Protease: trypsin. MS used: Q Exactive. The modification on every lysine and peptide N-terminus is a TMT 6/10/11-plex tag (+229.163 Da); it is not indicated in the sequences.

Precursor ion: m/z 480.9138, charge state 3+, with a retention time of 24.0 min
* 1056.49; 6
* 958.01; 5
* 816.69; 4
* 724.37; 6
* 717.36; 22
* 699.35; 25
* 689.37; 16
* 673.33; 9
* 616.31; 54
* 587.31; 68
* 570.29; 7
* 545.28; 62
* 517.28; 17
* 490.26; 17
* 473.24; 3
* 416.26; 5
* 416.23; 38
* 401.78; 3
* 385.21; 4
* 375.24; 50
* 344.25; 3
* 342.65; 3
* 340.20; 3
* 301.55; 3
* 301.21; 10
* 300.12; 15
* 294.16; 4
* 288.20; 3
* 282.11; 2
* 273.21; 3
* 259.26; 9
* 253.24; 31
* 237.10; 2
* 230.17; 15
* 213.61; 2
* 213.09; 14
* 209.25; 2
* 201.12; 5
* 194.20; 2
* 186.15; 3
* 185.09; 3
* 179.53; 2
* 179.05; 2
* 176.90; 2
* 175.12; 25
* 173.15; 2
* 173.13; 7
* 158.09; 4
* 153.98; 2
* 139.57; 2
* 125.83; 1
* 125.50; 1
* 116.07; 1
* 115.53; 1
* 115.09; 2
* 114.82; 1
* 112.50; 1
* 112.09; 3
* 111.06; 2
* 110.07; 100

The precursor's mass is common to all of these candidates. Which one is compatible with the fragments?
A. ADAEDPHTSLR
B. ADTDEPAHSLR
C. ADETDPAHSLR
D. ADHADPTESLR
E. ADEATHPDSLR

Which one? E, ADEATHPDSLR. b and y ions matched to peaks: 6 for A, 6 for B, 6 for C, 5 for D and 12 for E.

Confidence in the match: 0.99
Interpreted peaks: 110.07 = Imm-H | 112.09 = Imm-R-NH3 | 158.09 = y1-NH3 | 173.13 = internal SL-CO | 175.12 = y1 | 185.09 = internal PD-CO | 201.12 = internal SL | 213.09 = internal PD | 230.17 = cleaved tag | 273.21 = a1 | 282.11 = internal PDS-H2O | 288.20 = y2 | 294.16 = y5^2 | 300.12 = internal PDS | 301.21 = b1 | 375.24 = y3 | 416.23 = b2 | 473.24 = y4-NH3 | 490.26 = y4 | 517.28 = a3 | 545.28 = b3 | 570.29 = y5-NH3 | 587.31 = y5 | 616.31 = b4 | 689.37 = a5 | 699.35 = b5-H2O | 717.36 = b5 | 724.37 = y6